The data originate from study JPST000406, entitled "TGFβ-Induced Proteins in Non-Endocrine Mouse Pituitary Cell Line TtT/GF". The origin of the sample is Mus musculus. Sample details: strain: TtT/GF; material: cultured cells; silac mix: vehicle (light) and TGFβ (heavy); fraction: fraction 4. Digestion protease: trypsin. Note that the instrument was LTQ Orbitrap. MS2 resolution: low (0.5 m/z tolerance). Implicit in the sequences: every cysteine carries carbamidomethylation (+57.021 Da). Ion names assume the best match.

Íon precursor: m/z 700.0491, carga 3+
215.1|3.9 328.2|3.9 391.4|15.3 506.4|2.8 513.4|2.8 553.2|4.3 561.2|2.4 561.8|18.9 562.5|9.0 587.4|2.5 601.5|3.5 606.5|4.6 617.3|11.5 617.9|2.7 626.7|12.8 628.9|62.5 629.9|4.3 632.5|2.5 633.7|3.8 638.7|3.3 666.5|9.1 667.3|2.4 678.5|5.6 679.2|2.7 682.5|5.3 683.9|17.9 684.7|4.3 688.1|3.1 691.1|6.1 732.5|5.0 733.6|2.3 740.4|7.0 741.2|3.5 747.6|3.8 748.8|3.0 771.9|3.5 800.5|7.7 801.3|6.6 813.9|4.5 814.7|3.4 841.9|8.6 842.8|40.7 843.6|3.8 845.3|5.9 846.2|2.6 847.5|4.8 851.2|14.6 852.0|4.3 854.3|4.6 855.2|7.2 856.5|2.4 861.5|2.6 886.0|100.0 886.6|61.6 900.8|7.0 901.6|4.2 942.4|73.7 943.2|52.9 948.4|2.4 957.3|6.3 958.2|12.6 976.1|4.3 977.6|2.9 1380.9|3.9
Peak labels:
  391.4 y3
  506.4 y4
  513.4 y9++
  561.8 y10++
  626.7 y11++
  683.9 y12++
  740.4 y13++
  813.9 y14++
  842.8 y15++
  886.0 y16++
  942.4 y17++
  628.9 y17+++
  666.5 y18+++
  215.1 b2
  328.2 b3
  732.5 b7
  847.5 b8
  747.6 b14++
  587.4 y5-H2O
  800.5 y7-NH3
  617.3 y11-H2O++
  733.6 b7 isotope
Sequence: TLISGM[Oxidation]IDEPHAIVVDPLR[Label:13C(6)] (prob. 0.99)
Precursor mass error: +0.9 ppm; Matched intensity: 58%; Source protein: Prolow-density lipoprotein receptor-related protein 1 (Lrp1, Q91ZX7); Measured neutral mass: 2097.125 Da; Residues whose order the peaks leave open: H11-V14, P17-R19